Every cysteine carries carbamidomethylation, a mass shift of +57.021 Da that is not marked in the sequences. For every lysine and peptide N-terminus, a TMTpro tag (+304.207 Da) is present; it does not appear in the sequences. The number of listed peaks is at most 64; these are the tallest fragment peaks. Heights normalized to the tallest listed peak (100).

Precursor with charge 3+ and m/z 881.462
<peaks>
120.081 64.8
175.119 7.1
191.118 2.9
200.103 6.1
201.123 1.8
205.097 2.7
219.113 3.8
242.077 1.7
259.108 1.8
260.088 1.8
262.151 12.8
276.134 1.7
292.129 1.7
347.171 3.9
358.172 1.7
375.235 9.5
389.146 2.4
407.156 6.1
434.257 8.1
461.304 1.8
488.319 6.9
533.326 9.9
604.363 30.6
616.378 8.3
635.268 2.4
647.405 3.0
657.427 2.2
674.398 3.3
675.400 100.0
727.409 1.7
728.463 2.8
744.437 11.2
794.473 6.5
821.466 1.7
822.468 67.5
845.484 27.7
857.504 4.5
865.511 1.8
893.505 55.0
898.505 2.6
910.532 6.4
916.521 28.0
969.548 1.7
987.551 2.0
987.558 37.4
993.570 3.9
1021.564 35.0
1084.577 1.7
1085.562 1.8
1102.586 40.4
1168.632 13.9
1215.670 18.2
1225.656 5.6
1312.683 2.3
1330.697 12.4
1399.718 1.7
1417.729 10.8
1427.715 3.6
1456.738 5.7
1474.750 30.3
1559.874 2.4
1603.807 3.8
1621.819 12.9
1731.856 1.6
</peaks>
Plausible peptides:
1. EVAAFAQFGSDLDAATQQLLSR | 99%
Molecular formula: C110[13C]7H185N29[15N]2O38; Calculated mass: 2641.3672 Da; Matched intensity: 96%; Bond coverage: 21 of 21
Peak annotations:
b4: 675.400
b5: 822.468
imm F: 120.081
b6: 893.505
y10: 1102.586
y9: 987.558
b7: 1021.564
b3: 604.363
y14: 1474.750
y8: 916.521
y7: 845.484
y11: 1215.670
b8: 1168.632
y15: 1621.819
y2: 262.151
y12: 1330.697
y6: 744.437
y13: 1417.729
b2: 533.326
y3: 375.235
y5: 616.378
b1: 434.257
y1: 175.119
y4: 488.319
a5: 794.473
internal AQ: 200.103
internal FGSD: 407.156
y14-H2O: 1456.738
b9: 1225.656
a7: 993.570
internal FAQ: 347.171
internal AF: 219.113
y15-H2O: 1603.807
b11: 1427.715
a4: 647.405
internal AF-CO: 191.118
internal FG: 205.097
y8-H2O: 898.505
b10: 1312.683
y10-NH3: 1085.562
internal GSD: 260.088
a6: 865.511
internal LS: 201.123
internal GSD-H2O: 242.077
internal QF: 276.134
y13-H2O: 1399.718
y10-H2O: 1084.577
internal TQQ: 358.172
internal FGS: 292.129
y6-NH3: 727.409
y9-H2O: 969.548
y16-H2O: 1731.856

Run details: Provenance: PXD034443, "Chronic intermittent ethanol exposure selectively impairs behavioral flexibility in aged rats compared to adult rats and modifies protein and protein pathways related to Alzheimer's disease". In terms of species, the sample is from Rattus norvegicus. The sample: material: hippocampus; time: aged (70 weeks old at start); tmt mix: ethanol gavage and water gavage rats; fraction: 7. Proteins were proteolysed with trypsin. Tandem mass spectra were obtained on Q Exactive HF.